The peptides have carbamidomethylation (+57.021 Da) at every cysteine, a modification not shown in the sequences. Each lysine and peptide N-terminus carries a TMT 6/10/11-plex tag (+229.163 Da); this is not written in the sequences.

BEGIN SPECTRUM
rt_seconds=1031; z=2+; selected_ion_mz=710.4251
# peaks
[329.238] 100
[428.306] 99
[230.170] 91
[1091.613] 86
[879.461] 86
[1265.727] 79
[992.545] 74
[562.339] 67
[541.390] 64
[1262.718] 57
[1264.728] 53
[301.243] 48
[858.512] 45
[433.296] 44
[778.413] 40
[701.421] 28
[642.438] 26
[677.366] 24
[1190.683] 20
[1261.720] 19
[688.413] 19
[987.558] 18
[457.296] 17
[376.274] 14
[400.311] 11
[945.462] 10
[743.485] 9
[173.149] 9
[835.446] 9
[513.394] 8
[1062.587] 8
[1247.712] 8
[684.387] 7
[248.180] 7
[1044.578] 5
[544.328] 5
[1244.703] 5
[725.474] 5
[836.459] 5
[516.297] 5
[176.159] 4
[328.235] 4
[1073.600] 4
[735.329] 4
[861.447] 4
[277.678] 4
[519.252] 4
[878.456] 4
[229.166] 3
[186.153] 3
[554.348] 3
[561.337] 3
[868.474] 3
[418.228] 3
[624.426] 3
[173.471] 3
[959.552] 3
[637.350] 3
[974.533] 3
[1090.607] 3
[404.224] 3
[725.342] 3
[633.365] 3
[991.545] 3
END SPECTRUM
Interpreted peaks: 329.238 -> b1+ | 428.306 -> b2+ | 230.170 -> intact tag | 1091.613 -> y8+ | 879.461 -> y6+ | 992.545 -> y7+ | 562.339 -> y3+ | 541.390 -> b3+ | 301.243 -> a1+ | 858.512 -> b6+ | 433.296 -> y2+ | 778.413 -> y5+ | 701.421 -> prec-H2O++ | 642.438 -> b4+ | 677.366 -> y4+ | 987.558 -> b7+ | 376.274 -> y1+ | 400.311 -> a2+ | 743.485 -> b5+ | 513.394 -> a3+ | 1044.578 -> b8+ | 544.328 -> y3-H2O+ | 725.474 -> b5-H2O+ | 1073.600 -> y8-H2O+ | 861.447 -> y6-H2O+ | 624.426 -> b4-H2O+ | 974.533 -> y7-H2O+
Matches:
1. VVITTDEGK [firm]
Mods: only the fixed ones
Calculated monoisotopic mass: 1418.8386 Da
Error: -2.1 ppm
Share of listed intensity explained: 72%
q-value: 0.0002
Protein match: Acetyl-coenzyme A synthetase (CTHT_0004420, G0RZW2)
Protein positions: 565-573
Protein's organism: Chaetomium thermophilum
Neutral mass: 1418.836 Da

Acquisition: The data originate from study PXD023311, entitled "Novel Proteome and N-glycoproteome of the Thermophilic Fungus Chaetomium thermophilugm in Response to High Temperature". The sample derives from Thermochaetoides thermophila. Sample conditions: strain: CGMCC 3.17990; material: mycelium; medium: CCM medium; time: 3 days growth; temperature: 30, 50 and 55 °C mixed in one TMT set; fraction: 14. The digesting enzyme was trypsin. Note that the data were acquired on Q Exactive Plus with HCD fragmentation.